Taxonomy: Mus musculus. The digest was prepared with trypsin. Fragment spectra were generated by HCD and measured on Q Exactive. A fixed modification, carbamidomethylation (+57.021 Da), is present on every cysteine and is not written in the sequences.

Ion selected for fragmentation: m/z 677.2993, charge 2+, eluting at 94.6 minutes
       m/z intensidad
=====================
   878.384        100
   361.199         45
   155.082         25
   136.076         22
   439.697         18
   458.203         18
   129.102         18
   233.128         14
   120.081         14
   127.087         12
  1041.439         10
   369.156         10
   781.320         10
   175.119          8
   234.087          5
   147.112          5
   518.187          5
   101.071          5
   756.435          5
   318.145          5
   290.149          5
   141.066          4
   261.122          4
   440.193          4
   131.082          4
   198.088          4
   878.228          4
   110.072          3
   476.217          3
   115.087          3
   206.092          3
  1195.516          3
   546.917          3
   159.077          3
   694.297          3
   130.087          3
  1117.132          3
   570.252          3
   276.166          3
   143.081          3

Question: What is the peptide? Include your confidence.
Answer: GTGPYPSSMDWR
How sure: 0.99

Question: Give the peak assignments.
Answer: 878.38 [b9]; 361.20 [y2]; 155.08 [int(GP)]; 136.08 [imm. Y]; 439.70 [y7++]; 458.20 [b5-H2O]; 233.13 [int(PY-CO)]; 127.09 [int(GP-CO)]; 1041.44 [y8]; 781.32 [y6]; 175.12 [y1]; 318.15 [int(GPY)]; 141.07 [b2-H2O]; 261.12 [int(PY)]; 131.08 [a2]; 198.09 [b3-H2O]; 476.22 [b5]; 1195.52 [y10]; 159.08 [b2]; 694.30 [y5]